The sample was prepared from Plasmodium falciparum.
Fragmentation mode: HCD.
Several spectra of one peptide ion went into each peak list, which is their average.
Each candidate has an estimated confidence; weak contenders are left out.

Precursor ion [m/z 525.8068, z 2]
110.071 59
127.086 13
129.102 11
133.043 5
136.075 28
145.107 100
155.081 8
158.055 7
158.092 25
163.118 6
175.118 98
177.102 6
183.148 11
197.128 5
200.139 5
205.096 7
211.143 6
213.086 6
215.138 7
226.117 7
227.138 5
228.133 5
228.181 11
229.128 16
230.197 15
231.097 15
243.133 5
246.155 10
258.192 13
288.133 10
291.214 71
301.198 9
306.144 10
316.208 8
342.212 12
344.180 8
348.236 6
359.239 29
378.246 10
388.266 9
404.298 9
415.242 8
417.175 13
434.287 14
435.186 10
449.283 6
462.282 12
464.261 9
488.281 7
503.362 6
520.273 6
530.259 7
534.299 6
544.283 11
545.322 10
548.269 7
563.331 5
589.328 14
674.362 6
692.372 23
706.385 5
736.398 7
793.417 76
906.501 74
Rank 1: [+144.1021]-IGFTELAR, probability 99%
Mods: an iTRAQ 4-plex tag on the N-terminus
Share of listed intensity explained: 51%
Residues whose order the peaks leave open: none
Annotation: 145.107 is intact tag; 175.118 is y1; 793.417 is y7; 359.239 is y3; 158.092 is y1-NH3; 692.372 is b5; 229.128 is y2-NH3; 230.197 is a1; 589.328 is y5; 434.287 is a3; 258.192 is b1; 462.282 is b3; 342.212 is y3-NH3; 306.144 is internal-GFT; 288.133 is internal-GFT-H2O; 435.186 is internal-GFTE; 246.155 is y2; 545.322 is b4-H2O; 344.180 is internal-TEL; 736.398 is y6; 488.281 is y4; 674.362 is b5-H2O; 563.331 is b4